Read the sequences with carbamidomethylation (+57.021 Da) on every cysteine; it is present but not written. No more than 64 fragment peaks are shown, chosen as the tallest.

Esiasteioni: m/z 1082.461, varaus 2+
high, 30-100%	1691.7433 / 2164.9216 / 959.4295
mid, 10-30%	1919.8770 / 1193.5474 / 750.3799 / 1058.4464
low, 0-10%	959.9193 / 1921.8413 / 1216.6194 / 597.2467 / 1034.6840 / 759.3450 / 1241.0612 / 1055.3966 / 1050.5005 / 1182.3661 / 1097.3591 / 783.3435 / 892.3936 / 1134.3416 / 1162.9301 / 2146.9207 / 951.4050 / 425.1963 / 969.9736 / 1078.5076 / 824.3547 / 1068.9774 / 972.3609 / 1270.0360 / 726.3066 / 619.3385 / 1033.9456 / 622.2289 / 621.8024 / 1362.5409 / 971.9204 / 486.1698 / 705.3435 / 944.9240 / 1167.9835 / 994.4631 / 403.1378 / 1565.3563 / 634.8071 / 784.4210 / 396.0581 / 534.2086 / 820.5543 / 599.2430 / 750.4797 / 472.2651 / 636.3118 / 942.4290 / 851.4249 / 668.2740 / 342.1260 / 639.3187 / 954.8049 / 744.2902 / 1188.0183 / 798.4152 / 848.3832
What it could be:
#1 DMPEPTGDEPEDTMFEVPK (0.90)
Molecular formula: C92H138N20O36S2; Monoisotopic mass: 2162.9024 Da; Explained intensity: 28%; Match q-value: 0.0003; Protein: Dynein axonemal heavy chain 8 (Dnah8, Q91XQ0); Location: 2982-3000; Organism: Mus musculus
Explained peaks:
- 619.3385: y5
- 750.3799: y6
- 851.4249: y7
- 1691.7433: y15
- 959.4295: y17^2
- 972.3609: b9
- 342.1260: int. DEP
- 597.2467: int. PEPTGD

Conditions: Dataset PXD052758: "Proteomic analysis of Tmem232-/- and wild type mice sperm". The biological source of the sample is Mus musculus. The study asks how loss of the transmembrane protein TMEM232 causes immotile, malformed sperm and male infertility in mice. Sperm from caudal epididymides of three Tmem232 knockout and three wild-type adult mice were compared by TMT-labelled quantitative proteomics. Recorded for this sample: material: sperm from caudal epididymis; time: 8 weeks old; multiplexed genotypes: Tmem232 knockout and wild type. The peptides result from digestion with trypsin. What were the spectra measured on? timsTOF Pro. Processing: isotope clusters collapsed and converted to charge 1; other peaks left as measured.